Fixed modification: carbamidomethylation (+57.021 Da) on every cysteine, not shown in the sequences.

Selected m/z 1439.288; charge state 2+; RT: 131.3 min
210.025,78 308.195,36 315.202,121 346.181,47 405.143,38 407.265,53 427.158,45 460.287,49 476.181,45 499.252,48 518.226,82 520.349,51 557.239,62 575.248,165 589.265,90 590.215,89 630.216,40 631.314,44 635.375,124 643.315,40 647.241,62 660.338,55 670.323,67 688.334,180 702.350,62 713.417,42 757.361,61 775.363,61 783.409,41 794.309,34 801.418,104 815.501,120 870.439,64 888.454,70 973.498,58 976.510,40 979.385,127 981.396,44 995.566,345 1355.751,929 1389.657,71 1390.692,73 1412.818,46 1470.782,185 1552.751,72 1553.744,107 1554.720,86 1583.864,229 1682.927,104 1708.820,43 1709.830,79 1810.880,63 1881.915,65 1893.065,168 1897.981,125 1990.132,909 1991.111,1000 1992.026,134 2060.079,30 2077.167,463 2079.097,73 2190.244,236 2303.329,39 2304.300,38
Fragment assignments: 460.287 -> y4, 815.501 -> y7, 1355.751 -> y12, 1470.782 -> y13, 1583.864 -> y14, 1682.927 -> y15, 1893.065 -> y17, 1990.132 -> y18, 995.566 -> y18²⁺, 2077.167 -> y19, 2190.244 -> y20, 2303.329 -> y21, 575.248 -> b6, 688.334 -> b7, 801.418 -> b8, 888.454 -> b9, 557.239 -> b6-H2O, 670.323 -> b7-H2O, 783.409 -> b8-H2O, 870.439 -> b9-H2O, 660.338 -> a7, 308.195 -> int(PPL), 346.181 -> int(TMI), 405.143 -> int(GDTM), 407.265 -> int(PPLV), 520.349 -> int(PPLVI), 635.375 -> int(PPLVID)
Rank 1: AVGDTMIISPPLVIDPSQIDELITLAR
Estimated confidence: very likely
Not ruled out: none in contention
Modified residues: none
Monoisotopic mass: 2876.5569 Da
Explained intensity: 59%
Bond coverage: 11 of 26
Organism: Pseudomonas aeruginosa
Measured neutral mass: 2876.561 Da

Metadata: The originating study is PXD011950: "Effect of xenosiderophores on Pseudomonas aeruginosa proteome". The biological source of the sample is Pseudomonas aeruginosa PAO1. The study asks how Pseudomonas aeruginosa changes its proteome when it senses siderophores made by other microbes (xenosiderophores). PAO1 was grown under iron starvation with or without different xenosiderophores, and cell lysates were analysed by shotgun proteomics in biological triplicates. Sample conditions: strain: PAO1; material: cell lysate; medium: iron-starvation medium. Digestion was done with trypsin. Instrument of acquisition: Q Exactive.